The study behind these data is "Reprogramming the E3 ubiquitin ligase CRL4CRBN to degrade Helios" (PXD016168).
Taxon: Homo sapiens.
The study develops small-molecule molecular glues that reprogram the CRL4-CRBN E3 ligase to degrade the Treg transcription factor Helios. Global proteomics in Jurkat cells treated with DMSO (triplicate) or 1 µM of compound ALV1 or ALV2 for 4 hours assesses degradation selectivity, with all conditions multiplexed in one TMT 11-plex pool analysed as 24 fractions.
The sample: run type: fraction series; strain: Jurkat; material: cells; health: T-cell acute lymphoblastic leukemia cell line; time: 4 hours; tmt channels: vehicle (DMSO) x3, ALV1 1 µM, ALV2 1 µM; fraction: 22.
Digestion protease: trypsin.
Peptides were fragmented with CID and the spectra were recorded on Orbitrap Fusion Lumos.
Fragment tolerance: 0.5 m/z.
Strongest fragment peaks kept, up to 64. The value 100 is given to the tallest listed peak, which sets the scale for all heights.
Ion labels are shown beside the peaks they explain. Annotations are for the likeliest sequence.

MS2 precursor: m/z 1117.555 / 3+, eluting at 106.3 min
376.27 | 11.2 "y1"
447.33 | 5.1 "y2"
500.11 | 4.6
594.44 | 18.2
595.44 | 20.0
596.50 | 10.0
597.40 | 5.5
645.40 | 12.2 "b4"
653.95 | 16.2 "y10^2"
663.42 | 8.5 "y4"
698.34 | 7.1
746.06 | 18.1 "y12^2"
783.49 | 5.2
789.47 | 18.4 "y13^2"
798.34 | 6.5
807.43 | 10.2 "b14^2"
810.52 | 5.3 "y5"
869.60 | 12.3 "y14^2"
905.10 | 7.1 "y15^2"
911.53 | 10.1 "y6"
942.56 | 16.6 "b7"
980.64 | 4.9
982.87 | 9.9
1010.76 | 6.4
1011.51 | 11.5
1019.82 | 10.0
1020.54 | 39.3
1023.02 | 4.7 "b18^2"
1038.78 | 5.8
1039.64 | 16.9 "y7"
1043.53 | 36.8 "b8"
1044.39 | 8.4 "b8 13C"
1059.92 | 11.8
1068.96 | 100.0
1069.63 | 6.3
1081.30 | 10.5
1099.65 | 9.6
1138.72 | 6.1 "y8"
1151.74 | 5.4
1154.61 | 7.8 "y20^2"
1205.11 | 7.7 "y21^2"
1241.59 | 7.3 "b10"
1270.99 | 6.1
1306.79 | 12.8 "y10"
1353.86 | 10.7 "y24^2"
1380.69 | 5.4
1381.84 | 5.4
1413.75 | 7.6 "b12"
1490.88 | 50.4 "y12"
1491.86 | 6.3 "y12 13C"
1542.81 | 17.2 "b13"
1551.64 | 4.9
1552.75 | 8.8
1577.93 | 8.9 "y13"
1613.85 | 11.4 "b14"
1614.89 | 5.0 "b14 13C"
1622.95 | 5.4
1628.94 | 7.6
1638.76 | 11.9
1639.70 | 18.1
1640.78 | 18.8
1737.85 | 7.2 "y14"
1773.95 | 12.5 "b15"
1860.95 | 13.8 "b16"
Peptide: [TMT6plex]-NAETPAETPTTAEAC[Carbamidomethyl]SPSPAVQTFSEAK[TMT6plex] 99%
Modified residues: a TMT 6/10/11-plex tag on the N-terminus, carbamidomethylation on C15 and a TMT 6/10/11-plex tag on K28
Formula: C137[13C]8H230N34[15N]2O52S
Calculated monoisotopic mass: 3349.6390 Da
Share of listed intensity explained: 51%
Bonds covered: 17 of 27
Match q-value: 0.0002
Taxon: Homo sapiens
Order not shown by the fragments: N1-T4, P5-E7, P9-T10, T11-A12, P17-S18, P19-A20, S25-E26